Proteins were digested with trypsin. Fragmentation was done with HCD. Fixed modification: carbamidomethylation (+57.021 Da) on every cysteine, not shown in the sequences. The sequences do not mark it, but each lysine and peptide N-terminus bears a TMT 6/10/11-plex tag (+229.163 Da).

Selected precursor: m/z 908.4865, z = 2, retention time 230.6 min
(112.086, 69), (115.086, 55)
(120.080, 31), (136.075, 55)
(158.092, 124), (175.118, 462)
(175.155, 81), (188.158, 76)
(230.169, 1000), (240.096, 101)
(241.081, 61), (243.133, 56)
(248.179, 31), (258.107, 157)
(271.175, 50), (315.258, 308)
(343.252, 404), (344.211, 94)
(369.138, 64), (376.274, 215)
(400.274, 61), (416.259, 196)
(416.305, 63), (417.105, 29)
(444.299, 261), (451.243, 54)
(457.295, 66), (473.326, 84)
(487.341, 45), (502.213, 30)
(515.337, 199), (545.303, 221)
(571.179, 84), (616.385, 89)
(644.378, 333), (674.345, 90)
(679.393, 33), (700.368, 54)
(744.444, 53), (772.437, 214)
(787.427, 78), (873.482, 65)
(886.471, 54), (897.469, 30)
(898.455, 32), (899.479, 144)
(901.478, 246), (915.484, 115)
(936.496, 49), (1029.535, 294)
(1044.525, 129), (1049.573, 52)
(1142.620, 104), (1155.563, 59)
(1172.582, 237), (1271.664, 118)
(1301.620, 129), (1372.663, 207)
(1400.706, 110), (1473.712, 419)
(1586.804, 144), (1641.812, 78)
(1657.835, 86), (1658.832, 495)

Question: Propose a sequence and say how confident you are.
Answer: LTAEQEQLEEQLR
Reliability: 0.99
Runners-up: nothing close

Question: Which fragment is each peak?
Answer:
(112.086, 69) imm. R-NH3, (115.086, 55) unknown
(120.080, 31) unknown, (136.075, 55) unknown
(158.092, 124) y1-NH3, (175.118, 462) y1
(175.155, 81) unknown, (188.158, 76) unknown
(230.169, 1000) intact tag, (240.096, 101) internal EQ-H2O
(241.081, 61) unknown, (243.133, 56) internal LE
(248.179, 31) unknown, (258.107, 157) internal EQ
(271.175, 50) y2-NH3, (315.258, 308) a1
(343.252, 404) b1, (344.211, 94) unknown
(369.138, 64) unknown, (376.274, 215) unknown
(400.274, 61) unknown, (416.259, 196) y3
(416.305, 63) a2, (417.105, 29) unknown
(444.299, 261) b2, (451.243, 54) unknown
(457.295, 66) unknown, (473.326, 84) unknown
(487.341, 45) a3, (502.213, 30) unknown
(515.337, 199) b3, (545.303, 221) y4
(571.179, 84) unknown, (616.385, 89) a4
(644.378, 333) b4, (674.345, 90) y5
(679.393, 33) unknown, (700.368, 54) unknown
(744.444, 53) a5, (772.437, 214) b5
(787.427, 78) y6, (873.482, 65) a6
(886.471, 54) unknown, (897.469, 30) y7-H2O
(898.455, 32) y7-NH3, (899.479, 144) p-H2O^2
(901.478, 246) b6, (915.484, 115) y7
(936.496, 49) unknown, (1029.535, 294) b7
(1044.525, 129) y8, (1049.573, 52) unknown
(1142.620, 104) b8, (1155.563, 59) y9-NH3
(1172.582, 237) y9, (1271.664, 118) b9
(1301.620, 129) y10, (1372.663, 207) y11
(1400.706, 110) b10, (1473.712, 419) y12
(1586.804, 144) unknown, (1641.812, 78) unknown
(1657.835, 86) unknown, (1658.832, 495) unknown

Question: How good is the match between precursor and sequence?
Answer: The calculated m/z is 908.4861, so the error is +0.4 ppm.

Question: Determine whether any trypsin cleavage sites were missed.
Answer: No missed sites.

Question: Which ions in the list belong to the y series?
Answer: y1, y3, y4, y5, y6, y7, y8, y9, y10, y11 and y12.